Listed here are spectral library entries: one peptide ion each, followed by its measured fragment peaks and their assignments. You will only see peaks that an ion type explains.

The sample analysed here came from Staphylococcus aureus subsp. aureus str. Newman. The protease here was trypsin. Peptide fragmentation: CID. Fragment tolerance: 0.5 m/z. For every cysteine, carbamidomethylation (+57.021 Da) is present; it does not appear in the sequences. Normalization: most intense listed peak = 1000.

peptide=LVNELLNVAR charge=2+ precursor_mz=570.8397
(213.09 136) "b2"
(345.26 152) "y3"
(456.25 214) "b4"
(459.25 593) "y4"
(464.70 258) "y8++"
(561.55 489) "parent-H2O++"
(665.44 139) "b6-NH3"
(682.51 266) "b6"
(685.43 498) "y6"
(814.57 151) "y7"
(928.55 1000) "y8"
Conf.: 99%

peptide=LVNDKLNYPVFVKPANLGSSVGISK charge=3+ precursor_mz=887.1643
(565.47 75) "y12++"
(629.50 128) "y13++"
(701.88 53) "b12++"
(734.35 119) "y8"
(735.48 46) "y8 13C"
(740.16 70) "y21+++"
(797.50 51) "b7"
(816.86 260) "y23+++"
(849.84 83) "y24+++ or b15++"
(850.66 113) "y17++"
(932.24 133) "y18++"
(960.55 118) "b8"
(989.39 212) "y19++"
(1045.86 371) "y20++"
(1109.93 102) "y21++"
(1129.66 1000) "y12"
(1130.67 486) "y12 13C"
(1156.72 95) "b10"
(1224.54 73) "y23++"
(1257.68 118) "y13"
(1258.69 68) "y13 13C"
(1356.99 52) "y14"
(1402.75 171) "b12"
(1403.83 94) "b12 13C"
(1530.82 55) "b13"
Conf.: 99%

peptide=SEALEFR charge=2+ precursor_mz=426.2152
(175.08 26) "y1"
(189.13 132) "a2"
(217.05 316) "b2"
(288.11 157) "b3"
(322.17 116) "y2"
(373.24 43) "a4"
(401.23 101) "b4"
(417.18 309) "parent-H2O++"
(451.25 274) "y3"
(452.25 101) "y3 13C"
(530.35 61) "b5"
(564.32 276) "y4"
(565.32 91) "y4 13C"
(635.39 1000) "y5"
Conf.: 99%